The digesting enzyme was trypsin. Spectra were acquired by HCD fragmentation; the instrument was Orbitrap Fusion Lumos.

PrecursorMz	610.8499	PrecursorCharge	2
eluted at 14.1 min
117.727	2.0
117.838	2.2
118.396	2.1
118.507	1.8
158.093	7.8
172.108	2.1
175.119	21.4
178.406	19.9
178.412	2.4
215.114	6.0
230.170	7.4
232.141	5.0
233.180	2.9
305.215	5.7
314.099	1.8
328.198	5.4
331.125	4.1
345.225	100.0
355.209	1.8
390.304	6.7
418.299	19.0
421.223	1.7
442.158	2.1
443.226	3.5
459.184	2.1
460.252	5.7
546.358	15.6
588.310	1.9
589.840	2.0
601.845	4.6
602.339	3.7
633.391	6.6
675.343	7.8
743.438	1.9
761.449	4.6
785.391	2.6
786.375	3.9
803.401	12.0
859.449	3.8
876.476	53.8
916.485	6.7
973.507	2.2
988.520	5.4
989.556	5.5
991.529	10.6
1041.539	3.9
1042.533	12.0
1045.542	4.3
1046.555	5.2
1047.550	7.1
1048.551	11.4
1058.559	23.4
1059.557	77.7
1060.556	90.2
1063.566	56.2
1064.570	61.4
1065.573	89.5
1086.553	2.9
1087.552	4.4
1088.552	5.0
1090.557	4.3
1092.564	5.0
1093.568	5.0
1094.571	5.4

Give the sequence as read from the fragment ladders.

The precursor ion at m/z 610.8499 carries charge 2+, so its neutral mass is 1219.685 Da.

y series (read from the C-terminus; start 19.018, water plus a proton):
y1 175.119: +156.101 = R
y2 232.141: +57.022 = G
y3 345.225: +113.084 = L/I
y4 460.252: +115.027 = D
y5 588.310: +128.058 = Q
y6 675.343: +87.033 = S
y7 803.401: +128.058 = Q
Mass difference, last y ion to MH+: 417.29 = L/I with the terminal +304.21

The b series is read from the N-terminus and starts from a proton (1.007):
b1 418.299: +417.292 = L/I with the terminal +304.21
b2 546.358: +128.059 = Q
b3 633.391: +87.033 = S
b4 761.449: +128.058 = Q
b5 876.476: +115.027 = D
b6 989.556: +113.080 = L/I
(MH+ - H2O) less the final b ion: 213.13 = possibly G + R, or N + V (order not shown)

The peptide [TMTpro]-LQSQDLGR is the match, with a theoretical mass of 1219.685 Da. The mass differences alone cannot distinguish L from I.

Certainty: confident
Identified fragments: 158.093: y1-NH3; 175.119: y1; 215.114: y2-NH3; 232.141: y2; 305.215: whole tag; 328.198: y3-NH3; 331.125: int SQD; 345.225: y3; 390.304: a1; 418.299: b1; 443.226: y4-NH3; 459.184: int QSQD; 460.252: y4; 546.358: b2; 588.310: y5; 601.845: p-H2O^2; 602.339: p-NH3^2; 633.391: b3; 675.343: y6; 743.438: b4-H2O; 761.449: b4; 785.391: y7-H2O; 786.375: y7-NH3; 803.401: y7; 859.449: b5-NH3; 876.476: b5; 989.556: b6